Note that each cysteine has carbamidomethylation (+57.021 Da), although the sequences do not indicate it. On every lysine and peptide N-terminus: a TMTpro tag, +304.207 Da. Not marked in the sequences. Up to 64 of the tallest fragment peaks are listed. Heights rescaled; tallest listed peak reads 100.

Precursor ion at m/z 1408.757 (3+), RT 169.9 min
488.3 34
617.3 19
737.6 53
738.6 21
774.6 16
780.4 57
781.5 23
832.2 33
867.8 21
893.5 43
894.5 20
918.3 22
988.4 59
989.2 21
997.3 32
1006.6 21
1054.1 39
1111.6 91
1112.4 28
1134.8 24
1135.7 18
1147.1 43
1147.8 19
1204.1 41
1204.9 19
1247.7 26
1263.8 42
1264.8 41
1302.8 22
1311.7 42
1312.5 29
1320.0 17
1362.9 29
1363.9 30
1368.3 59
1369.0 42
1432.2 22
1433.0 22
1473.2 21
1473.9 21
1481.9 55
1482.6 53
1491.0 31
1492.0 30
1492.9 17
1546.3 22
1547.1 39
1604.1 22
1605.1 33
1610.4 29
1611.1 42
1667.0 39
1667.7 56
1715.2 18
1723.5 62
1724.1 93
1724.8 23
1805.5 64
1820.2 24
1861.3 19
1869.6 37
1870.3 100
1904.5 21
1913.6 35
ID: KPCVLILDDATSALDANSQLQVEQLLYESPER - 99%
Modified residues: only the fixed ones
Chemical formula: C172[13C]14H305N43[15N]4O61S
Calculated monoisotopic mass: 4223.2281 Da
Share of listed intensity explained: 44%
Bonds covered: 22 of 31
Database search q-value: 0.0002
Taxon: Homo sapiens
Measured neutral mass: 4223.249 Da
Labelled peaks: y4 488.3, y5 617.3, b1 737.6, b1 M+1 738.6, b8++ 774.6, y6 780.4, y6 M+1 781.5, b9++ 832.2, b10++ 867.8, y7 893.5, y7 M+1 894.5, b11++ 918.3, b13++ 997.3, y8 1006.6, b14++ 1054.1, b15++ 1111.6, y9 1134.8, y9 M+1 1135.7, b16++ 1147.1, b17++ 1204.1, y10 1263.8, y10 M+1 1264.8, b6 1320.0, y11 1362.9, y11 M+1 1363.9, b21++ 1432.2, b7 1433.0, y12 1491.0, y12 M+1 1492.0, b23++ 1546.3, y13 1604.1

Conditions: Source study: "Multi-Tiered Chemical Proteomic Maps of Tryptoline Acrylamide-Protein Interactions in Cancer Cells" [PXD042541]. The sample under study is from Homo sapiens. For digestion, trypsin was used. Fragmentation: CID. The fragment scans are low resolution (about ±0.5 m/z).